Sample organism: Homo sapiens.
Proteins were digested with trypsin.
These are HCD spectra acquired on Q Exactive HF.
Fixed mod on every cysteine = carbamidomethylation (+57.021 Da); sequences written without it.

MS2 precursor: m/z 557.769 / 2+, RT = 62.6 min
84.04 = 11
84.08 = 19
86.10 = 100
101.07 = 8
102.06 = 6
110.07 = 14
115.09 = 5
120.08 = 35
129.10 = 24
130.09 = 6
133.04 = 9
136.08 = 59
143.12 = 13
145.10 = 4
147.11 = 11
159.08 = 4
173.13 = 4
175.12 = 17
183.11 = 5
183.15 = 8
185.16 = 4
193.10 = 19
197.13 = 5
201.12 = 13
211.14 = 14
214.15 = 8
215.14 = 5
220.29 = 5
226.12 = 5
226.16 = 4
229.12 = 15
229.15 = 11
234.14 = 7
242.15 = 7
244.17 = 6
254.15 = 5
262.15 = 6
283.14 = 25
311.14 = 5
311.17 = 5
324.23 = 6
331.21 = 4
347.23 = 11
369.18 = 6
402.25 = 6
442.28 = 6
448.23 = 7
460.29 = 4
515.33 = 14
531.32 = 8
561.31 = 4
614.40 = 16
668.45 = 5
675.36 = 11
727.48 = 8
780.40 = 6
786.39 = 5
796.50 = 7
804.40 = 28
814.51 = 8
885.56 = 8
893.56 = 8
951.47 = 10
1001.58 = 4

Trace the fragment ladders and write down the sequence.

The precursor ion (m/z 557.769, charge 2+) has a neutral mass of 1113.523 Da.

y fragments, read from the C-terminus, starting with one water and one proton (19.018):
y1 175.12: +156.10 = R
y2 262.15: +87.03 = S
y3 448.23: +186.08 = W
y4 561.31: +113.08 = L/I
y5 675.36: +114.05 = N
y6 804.40: +129.04 = E
y7 951.47: +147.07 = F
Mass difference, last y ion to MH+: 163.06 = Y

Answer: the peptide is YFENLWSR, with calculated mass 1113.524 Da. Telling L from I takes more than these masses.

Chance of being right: 99%
Peaks accounted for:
175.12  y1
262.15  y2
448.23  y3
561.31  y4
675.36  y5
804.40  y6
951.47  y7
311.14  b2
786.39  y6-H2O
283.14  a2
84.04  imm E-H2O
86.10  imm L/I
102.06  imm E
120.08  imm F
136.08  imm Y